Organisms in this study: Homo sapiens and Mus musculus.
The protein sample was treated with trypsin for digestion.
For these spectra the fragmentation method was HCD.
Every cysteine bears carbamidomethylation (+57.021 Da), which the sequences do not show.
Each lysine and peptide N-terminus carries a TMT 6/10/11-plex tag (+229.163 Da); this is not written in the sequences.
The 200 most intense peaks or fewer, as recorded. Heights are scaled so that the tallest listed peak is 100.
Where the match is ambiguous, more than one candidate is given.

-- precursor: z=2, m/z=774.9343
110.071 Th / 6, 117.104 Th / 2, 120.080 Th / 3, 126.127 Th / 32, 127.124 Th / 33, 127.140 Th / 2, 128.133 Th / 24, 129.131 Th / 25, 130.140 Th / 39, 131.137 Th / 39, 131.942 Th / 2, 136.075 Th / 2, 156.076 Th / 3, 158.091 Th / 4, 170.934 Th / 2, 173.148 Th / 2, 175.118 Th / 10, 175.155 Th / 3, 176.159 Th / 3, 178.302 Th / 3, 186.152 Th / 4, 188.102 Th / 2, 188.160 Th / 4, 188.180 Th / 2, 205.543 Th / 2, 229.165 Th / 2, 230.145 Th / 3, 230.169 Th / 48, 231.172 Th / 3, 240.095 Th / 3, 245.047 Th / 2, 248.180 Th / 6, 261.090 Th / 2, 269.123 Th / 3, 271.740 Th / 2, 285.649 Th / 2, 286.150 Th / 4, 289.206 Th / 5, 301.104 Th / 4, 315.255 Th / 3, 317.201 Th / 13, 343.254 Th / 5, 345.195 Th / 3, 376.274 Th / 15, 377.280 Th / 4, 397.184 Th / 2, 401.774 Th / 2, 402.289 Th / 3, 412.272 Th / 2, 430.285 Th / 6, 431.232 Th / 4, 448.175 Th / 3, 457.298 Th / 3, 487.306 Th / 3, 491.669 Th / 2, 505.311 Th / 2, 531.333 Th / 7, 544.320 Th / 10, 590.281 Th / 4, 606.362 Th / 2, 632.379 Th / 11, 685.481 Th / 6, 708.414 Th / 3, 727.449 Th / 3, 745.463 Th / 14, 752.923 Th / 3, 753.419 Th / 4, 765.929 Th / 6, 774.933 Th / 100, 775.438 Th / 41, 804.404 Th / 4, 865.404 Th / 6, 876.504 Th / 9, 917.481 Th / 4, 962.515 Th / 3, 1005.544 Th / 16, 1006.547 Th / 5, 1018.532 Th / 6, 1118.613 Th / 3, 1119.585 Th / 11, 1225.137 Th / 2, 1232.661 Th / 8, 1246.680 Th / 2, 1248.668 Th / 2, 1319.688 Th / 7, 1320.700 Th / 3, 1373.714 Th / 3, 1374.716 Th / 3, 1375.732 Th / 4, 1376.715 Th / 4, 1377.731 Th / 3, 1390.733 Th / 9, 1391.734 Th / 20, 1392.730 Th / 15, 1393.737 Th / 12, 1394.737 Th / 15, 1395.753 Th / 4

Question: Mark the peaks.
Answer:
y1 +R 175.118
y3 +QQ 431.232
y4 +L 544.320
y6 +ME 804.404
y7 +I 917.481
y8 +T 1018.532
y9 +T 1119.585
y10 +L 1232.661
b1 +S 317.201
b2 +L 430.285
b3 +T 531.333
b4 +T 632.379
b5 +I 745.463
b6 +M 876.504
b7 +E 1005.544
b9 +LQ 1246.680
y1-NH3 158.091
y2-NH3 286.150
b2-H2O 412.272
b5-H2O 727.449
a1 289.206
a2 402.289
precursor-H2O++ 765.929
precursor++ 774.933
tag ion 230.169
reporter ion 126.127
reporter ion 127.124
reporter ion 127.140
reporter ion 128.133
reporter ion 129.131
reporter ion 130.140
reporter ion 131.137
tag ion isotope 231.172
precursor++ isotope 775.438
b7 isotope 1006.547

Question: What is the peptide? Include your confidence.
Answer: SLTTIMELQQR
Confidence: 99%

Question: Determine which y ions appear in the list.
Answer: y1, y3, y4, y6, y7, y8, y9 and y10.